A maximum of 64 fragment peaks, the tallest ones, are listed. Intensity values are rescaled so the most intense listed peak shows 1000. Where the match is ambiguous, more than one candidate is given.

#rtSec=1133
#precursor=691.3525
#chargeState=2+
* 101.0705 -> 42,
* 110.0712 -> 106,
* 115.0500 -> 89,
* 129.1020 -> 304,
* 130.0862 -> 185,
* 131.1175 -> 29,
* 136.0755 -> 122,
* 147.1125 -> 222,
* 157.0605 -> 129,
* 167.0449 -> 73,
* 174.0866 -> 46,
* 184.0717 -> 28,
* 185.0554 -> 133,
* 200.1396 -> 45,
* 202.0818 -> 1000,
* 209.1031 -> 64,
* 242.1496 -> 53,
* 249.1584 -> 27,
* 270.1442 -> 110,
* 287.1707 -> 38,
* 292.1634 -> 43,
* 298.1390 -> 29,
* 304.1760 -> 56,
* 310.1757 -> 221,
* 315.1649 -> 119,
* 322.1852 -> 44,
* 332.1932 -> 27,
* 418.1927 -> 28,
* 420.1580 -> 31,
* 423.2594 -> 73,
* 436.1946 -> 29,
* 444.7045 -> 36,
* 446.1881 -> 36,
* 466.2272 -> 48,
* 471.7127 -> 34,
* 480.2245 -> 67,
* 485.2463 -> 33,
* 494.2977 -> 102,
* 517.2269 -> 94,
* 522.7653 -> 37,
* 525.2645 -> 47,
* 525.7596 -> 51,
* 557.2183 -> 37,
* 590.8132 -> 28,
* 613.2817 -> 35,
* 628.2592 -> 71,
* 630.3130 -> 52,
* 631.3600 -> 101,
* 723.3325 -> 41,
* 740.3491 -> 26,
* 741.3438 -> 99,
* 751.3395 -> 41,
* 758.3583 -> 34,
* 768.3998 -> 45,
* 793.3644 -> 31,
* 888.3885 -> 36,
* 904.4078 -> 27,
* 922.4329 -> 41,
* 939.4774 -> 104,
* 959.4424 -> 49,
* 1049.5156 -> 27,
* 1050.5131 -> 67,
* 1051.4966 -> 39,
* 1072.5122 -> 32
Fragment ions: 101.0705 [immonium Q]; 110.0712 [immonium H]; 129.1020 [y(1)-H2O]; 130.0862 [y(1)-NH3]; 136.0755 [immonium Y]; 147.1125 [y(1)]; 174.0866 [a(2)]; 184.0717 [b(2)-H2O]; 185.0554 [b(2)-NH3]; 202.0818 [b(2)]; 209.1031 [int. HA]; 242.1496 [int. IQ]; 287.1707 [a(3)]; 292.1634 [y(2)-H2O]; 298.1390 [b(3)-NH3]; 310.1757 [y(2)]; 315.1649 [b(3)]; 322.1852 [int. HAL]; 423.2594 [y(3)]; 436.1946 [b(8)-NH3++]; 444.7045 [b(8)++]; 446.1881 [int. GNHH]; 471.7127 [b(9)-NH3++]; 480.2245 [b(9)++]; 485.2463 [int. HALY]; 494.2977 [y(4)]; 525.7596 [y(9)-NH3++]; 590.8132 [y(10)++]; 631.3600 [y(5)]; 751.3395 [b(7)]; 939.4774 [y(8)]; 959.4424 [b(9)]; 1050.5131 [y(9)-NH3]
Interpretation: SNIQGNHHALYK, probability 99%
Modified residues: none; Formula: C60H92N20O18; Theoretical neutral mass: 1380.6898 Da; Backbone bonds with an ion: 8 of 11; Observed mass: 1380.690 Da; Specificity: one end was not made by the enzyme

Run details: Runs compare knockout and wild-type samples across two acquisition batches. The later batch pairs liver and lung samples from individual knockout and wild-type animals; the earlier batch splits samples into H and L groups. The sample: genotype: wild type. Digestion of the proteins employed trypsin. Fragmentation mode: HCD.